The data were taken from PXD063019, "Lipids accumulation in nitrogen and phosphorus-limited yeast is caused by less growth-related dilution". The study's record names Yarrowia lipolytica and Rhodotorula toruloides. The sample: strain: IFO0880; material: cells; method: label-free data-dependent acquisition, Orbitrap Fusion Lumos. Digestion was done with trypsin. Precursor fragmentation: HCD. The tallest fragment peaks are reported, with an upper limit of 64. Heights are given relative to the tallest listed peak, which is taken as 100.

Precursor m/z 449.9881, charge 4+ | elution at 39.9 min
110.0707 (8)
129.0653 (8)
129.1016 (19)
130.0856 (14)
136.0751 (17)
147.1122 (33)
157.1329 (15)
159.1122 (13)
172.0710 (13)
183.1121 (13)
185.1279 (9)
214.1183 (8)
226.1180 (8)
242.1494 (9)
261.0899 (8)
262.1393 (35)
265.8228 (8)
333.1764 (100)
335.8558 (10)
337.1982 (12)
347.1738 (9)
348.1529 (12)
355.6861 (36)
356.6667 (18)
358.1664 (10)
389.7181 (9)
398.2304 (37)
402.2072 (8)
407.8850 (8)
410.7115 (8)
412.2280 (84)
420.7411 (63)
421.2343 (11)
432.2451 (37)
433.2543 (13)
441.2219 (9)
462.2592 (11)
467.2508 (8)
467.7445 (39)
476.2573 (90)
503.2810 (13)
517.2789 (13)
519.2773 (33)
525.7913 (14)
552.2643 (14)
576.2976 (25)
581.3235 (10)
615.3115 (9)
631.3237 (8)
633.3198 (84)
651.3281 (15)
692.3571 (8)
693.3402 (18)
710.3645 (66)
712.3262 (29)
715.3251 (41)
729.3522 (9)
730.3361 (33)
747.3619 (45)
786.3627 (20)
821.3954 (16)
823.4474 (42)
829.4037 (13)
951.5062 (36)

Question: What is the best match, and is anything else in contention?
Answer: KAHLMEIQVNGGSVADK (prob. 0.99)

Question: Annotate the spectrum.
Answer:
imm H 110.07
y1-H2O 129.10
y1-NH3 130.09
y1 147.11
internal NG 172.07
b2-NH3 183.11
internal VN 214.12
internal IQ 242.15
internal ME 261.09
y2 262.14
y3 333.18
b3 337.20
b6-NH3²⁺ 347.17
b6²⁺ 355.69
b11³⁺ 407.89
b7²⁺ 412.23
y4 432.25
b4-NH3 433.25
b8-H2O²⁺ 467.25
b8-NH3²⁺ 467.74
b8²⁺ 476.26
b9-NH3²⁺ 517.28
y5 519.28
b9²⁺ 525.79
y6 576.30
b5 581.32
y7-H2O 615.31
b12-NH3²⁺ 631.32
y7 633.32
b6-H2O 692.36
b6-NH3 693.34
b6 710.36
y8-H2O 729.35
y8-NH3 730.34
y8 747.36
b7 823.45
y9-NH3 829.40
b8 951.51

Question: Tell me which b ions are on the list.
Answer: b3, b5, b6, b7, b8, b9 and b11.

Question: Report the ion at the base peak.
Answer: That peak, m/z 333.1764, is y3: the last 3 residues (ADK), charge 1+.